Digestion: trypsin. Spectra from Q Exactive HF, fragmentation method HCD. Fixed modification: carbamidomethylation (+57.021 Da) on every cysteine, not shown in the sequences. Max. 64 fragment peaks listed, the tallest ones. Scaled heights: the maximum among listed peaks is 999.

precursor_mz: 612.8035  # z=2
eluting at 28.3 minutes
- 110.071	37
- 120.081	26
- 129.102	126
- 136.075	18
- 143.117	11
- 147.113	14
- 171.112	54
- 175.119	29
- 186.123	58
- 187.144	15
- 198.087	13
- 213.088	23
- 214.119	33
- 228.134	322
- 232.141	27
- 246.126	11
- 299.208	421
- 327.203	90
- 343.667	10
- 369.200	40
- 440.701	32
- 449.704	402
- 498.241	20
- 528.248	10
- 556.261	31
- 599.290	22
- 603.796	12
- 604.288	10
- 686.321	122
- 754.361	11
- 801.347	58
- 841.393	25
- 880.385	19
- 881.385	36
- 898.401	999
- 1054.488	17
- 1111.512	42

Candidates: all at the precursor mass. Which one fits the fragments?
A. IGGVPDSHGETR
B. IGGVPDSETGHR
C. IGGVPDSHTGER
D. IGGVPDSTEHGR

IGGVPDSTEHGR, labeled D.

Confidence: very strong
What each peak is:
110.07: H immonium
143.12: a2
171.11: b2
175.12: y1
213.09: int. PD
214.12: int. GGV
228.13: b3
232.14: y2
299.21: a4
327.20: b4
343.67: y6²⁺
369.20: y3
440.70: y8-H2O²⁺
449.70: y8²⁺
498.24: y4
556.26: y11²⁺
599.29: y5
603.80: parent-H2O²⁺
604.29: parent-NH3²⁺
686.32: y6
801.35: y7
880.39: y8-H2O
898.40: y8
1054.49: y10
1111.51: y11